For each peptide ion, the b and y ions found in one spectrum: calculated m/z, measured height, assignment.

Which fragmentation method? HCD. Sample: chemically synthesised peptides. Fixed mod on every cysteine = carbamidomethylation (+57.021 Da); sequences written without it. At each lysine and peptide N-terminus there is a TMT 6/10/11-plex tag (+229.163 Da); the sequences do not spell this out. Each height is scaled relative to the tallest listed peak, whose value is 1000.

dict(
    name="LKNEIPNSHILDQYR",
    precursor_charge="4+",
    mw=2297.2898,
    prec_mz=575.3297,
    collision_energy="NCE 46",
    peaks=[
    (175.119,170,"y1+"),
    (338.182,60,"y2+"),
    (343.254,60,"b1+"),
    (350.760,60,"b2++"),
    (407.781,170,"b3++"),
    (466.241,290,"y3+"),
    (472.302,1000,"b4++"),
    (528.845,350,"b5++"),
    (577.371,40,"b6++"),
    (581.268,80,"y4+"),
    (634.392,150,"b7++"),
    (677.908,30,"b8++"),
    (694.352,220,"y5+"),
    (700.512,10,"b2+"),
    (807.436,130,"y6+"),
    (814.555,20,"b3+"),
    (943.598,80,"b4+"),
    (1056.682,40,"b5+"),
    (1242.623,10,"y10+")
]
)

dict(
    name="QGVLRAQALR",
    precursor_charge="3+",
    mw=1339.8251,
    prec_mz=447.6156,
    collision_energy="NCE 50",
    peaks=[
    (175.119,880,"y1+"),
    (288.203,70,"y2+"),
    (358.229,570,"b1+"),
    (359.240,180,"y3+"),
    (392.256,110,"b5++"),
    (415.250,1000,"b2+"),
    (427.774,20,"b6++"),
    (491.803,40,"b7++"),
    (492.309,40,"y9++"),
    (514.319,420,"b3+"),
    (558.336,210,"y5+"),
    (627.403,100,"b4+"),
    (714.437,20,"y6+"),
    (982.600,10,"b7+"),
    (983.611,20,"y9+")
]
)

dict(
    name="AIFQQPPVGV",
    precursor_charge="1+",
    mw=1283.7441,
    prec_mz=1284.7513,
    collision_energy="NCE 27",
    peaks=[
    (301.207,30,"b1+"),
    (371.229,20,"y4+"),
    (414.291,70,"b2+"),
    (468.282,490,"y5+"),
    (561.360,70,"b3+"),
    (596.340,20,"y6+"),
    (689.418,200,"b4+"),
    (817.477,1000,"b5+"),
    (871.467,10,"y8+"),
    (914.530,60,"b6+"),
    (1110.651,120,"b8+"),
    (1167.672,40,"b9+")
]
)

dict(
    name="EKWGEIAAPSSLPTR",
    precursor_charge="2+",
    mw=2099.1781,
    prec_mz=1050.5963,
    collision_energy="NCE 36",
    peaks=[
    (175.119,510,"y1+"),
    (276.167,50,"y2+"),
    (359.213,360,"b1+"),
    (373.219,620,"y3+"),
    (486.303,190,"y4+"),
    (573.336,90,"y5+"),
    (636.871,620,"b7++"),
    (660.367,60,"y6+"),
    (672.390,1000,"b8++"),
    (716.471,700,"b2+"),
    (720.916,40,"b9++"),
    (757.420,770,"y7+"),
    (764.432,160,"b10++"),
    (807.948,260,"b11++"),
    (828.457,350,"y8+"),
    (864.490,90,"b12++"),
    (871.494,690,"y14++"),
    (899.495,400,"y9+"),
    (902.550,260,"b3+"),
    (959.571,130,"b4+"),
    (963.540,80,"b14++"),
    (1012.579,500,"y10+"),
    (1088.614,520,"b5+"),
    (1141.621,80,"y11+"),
    (1198.643,410,"y12+"),
    (1201.698,250,"b6+"),
    (1272.735,370,"b7+"),
    (1343.772,430,"b8+"),
    (1384.722,260,"y13+"),
    (1527.857,30,"b10+"),
    (1614.889,50,"b11+"),
    (1741.980,30,"y14+")
]
)

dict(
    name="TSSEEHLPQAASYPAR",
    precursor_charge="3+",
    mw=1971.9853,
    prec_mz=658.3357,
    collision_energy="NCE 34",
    peaks=[
    (175.119,80,"y1+"),
    (297.156,60,"y5++"),
    (343.209,50,"y3+"),
    (368.193,30,"y7++"),
    (432.222,20,"y8++"),
    (450.717,1000,"b6++"),
    (480.749,270,"y9++"),
    (505.282,10,"b3+"),
    (506.272,30,"y4+"),
    (507.259,170,"b7++"),
    (537.291,20,"y10++"),
    (555.785,10,"b8++"),
    (593.304,80,"y5+"),
    (605.820,10,"y11++"),
    (619.814,30,"b9++"),
    (634.325,100,"b4+"),
    (655.333,20,"b10++"),
    (664.341,100,"y6+"),
    (735.378,230,"y7+"),
    (763.367,510,"b5+"),
    (863.437,70,"y8+"),
    (900.426,190,"b6+"),
    (960.490,600,"y9+"),
    (1013.510,70,"b7+"),
    (1073.574,20,"y10+")
]
)